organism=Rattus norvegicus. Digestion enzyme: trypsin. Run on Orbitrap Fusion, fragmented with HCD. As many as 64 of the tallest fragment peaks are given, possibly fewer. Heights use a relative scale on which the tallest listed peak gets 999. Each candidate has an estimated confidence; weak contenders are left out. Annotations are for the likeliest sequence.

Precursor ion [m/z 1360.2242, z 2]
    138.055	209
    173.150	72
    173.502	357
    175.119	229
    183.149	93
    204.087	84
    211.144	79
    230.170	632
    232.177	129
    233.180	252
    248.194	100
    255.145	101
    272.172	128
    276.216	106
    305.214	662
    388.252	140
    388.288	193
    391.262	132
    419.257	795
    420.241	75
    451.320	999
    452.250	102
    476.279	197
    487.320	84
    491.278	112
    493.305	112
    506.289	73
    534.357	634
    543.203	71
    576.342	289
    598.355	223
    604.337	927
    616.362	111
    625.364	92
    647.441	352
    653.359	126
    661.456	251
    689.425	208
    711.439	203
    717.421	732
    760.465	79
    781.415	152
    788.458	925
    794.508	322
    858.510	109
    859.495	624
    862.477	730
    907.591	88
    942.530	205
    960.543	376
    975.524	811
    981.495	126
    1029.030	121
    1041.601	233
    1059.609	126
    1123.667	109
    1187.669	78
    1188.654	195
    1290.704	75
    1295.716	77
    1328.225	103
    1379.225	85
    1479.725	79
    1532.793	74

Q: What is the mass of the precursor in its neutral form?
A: It comes to 2718.434 Da, via (m/z − 1.00728) × 2.

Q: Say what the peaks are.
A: 451.320 y1+ | 598.355 y2+ | 711.439 y3+ | 858.510 y4+ | 1187.669 y7+ | 419.257 b1+ | 476.279 b2+ | 604.337 b3+ | 717.421 b4+ | 788.458 b5+ | 859.495 b6+ | 960.543 b7+ | 1059.609 b8+ | 1188.654 b9+ | 1532.793 b13+ | 534.357 y2-CH4SO+ | 647.441 y3-CH4SO+ | 794.508 y4-CH4SO+ | 907.591 y5-CH4SO+ | 1123.667 y7-CH4SO+ | 1295.716 y9-CH4SO+ | 942.530 b7-H2O+ | 1041.601 b8-H2O+ | 391.262 a1+ | 576.342 a3+ | 689.425 a4+ | 760.465 a5+ | 1328.225 parent-CH4SO++ | 305.214 cleaved tag

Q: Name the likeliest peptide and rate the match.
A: (+304.21)-NGQLAATVETAGDSELFLM(+15.99)K(+304.21) (secure, 99%)

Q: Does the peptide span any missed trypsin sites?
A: Missed sites: 0.